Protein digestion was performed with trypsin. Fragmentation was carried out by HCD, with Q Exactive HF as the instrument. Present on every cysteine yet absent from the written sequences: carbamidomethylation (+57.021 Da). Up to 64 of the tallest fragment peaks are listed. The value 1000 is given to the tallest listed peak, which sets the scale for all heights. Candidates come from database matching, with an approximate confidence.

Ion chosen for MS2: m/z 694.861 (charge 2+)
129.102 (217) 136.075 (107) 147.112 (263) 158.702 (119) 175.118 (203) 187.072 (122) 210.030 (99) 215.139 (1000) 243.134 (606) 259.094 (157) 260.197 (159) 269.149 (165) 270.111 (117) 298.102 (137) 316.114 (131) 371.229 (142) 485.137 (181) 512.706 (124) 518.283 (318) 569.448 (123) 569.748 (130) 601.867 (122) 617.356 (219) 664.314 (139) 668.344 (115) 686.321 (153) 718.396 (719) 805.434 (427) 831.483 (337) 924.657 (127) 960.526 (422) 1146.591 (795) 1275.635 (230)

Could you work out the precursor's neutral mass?
1387.707 Da = 2 × (m/z − 1.00728).

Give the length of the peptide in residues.
12 residues in total.

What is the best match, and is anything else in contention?
LEGEEITVEELK, very high

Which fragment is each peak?
129.102 y1-H2O+, 147.112 y1+, 187.072 internal EG, 215.139 a2+, 243.134 b2+, 259.094 internal EE, 260.197 y2+, 298.102 internal EGE-H2O, 316.114 internal EGE, 371.229 y3-H2O+, 518.283 y4+, 617.356 y5+, 718.396 y6+, 831.483 y7+, 960.526 y8+, 1146.591 y10+, 1275.635 y11+

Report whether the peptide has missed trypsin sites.
No.

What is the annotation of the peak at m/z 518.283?
Ion y4+ is the peak at m/z 518.283: the last 4 residues (EELK), charge 1+.

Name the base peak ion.
The peak at m/z 215.139 is the ion a2+, which here means the first 2 residues (LE), charge 1+, minus CO.

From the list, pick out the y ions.
y1, y2, y4, y5, y6, y7, y8, y10 and y11.